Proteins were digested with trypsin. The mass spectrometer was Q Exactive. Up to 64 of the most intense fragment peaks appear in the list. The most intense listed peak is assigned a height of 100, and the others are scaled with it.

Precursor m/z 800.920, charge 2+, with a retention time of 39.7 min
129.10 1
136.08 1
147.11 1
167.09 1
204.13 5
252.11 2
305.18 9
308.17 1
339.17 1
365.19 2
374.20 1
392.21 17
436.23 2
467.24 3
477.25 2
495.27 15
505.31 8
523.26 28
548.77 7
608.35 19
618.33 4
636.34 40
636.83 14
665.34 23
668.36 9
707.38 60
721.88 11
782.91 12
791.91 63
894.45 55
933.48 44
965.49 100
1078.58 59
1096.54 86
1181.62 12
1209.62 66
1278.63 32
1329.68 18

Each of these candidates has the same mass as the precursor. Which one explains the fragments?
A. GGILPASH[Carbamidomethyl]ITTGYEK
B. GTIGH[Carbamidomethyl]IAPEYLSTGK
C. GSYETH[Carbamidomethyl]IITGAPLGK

The answer is GTIGH[Carbamidomethyl]IAPEYLSTGK, option B. Series b and y, matched ions: 1 for A, 20 for B and 2 for C.

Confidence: 0.90
Fragment assignments: y1 = 147.11 | y2 = 204.13 | y3 = 305.18 | y4 = 392.21 | y6 = 668.36 | y8 = 894.45 | y9 = 965.49 | y10 = 1078.58 | y11^2 = 636.83 | y12 = 1329.68 | y12^2 = 665.34 | y13^2 = 721.88 | b5 = 523.26 | b6 = 636.34 | b7 = 707.38 | b9 = 933.48 | b9^2 = 467.24 | b10 = 1096.54 | b10^2 = 548.77 | b11 = 1209.62 | y1-H2O = 129.10 | y4-H2O = 374.20 | b6-H2O = 618.33 | b12-H2O = 1278.63 | a5 = 495.27 | a6 = 608.35 | a11 = 1181.62 | prec-H2O^2 = 791.91 | internal GH[Carbamidomethyl] = 252.11 | internal H[Carbamidomethyl]I = 308.17 | internal IGH[Carbamidomethyl] = 365.19 | internal GH[Carbamidomethyl]IA = 436.23 | Imm-Y = 136.08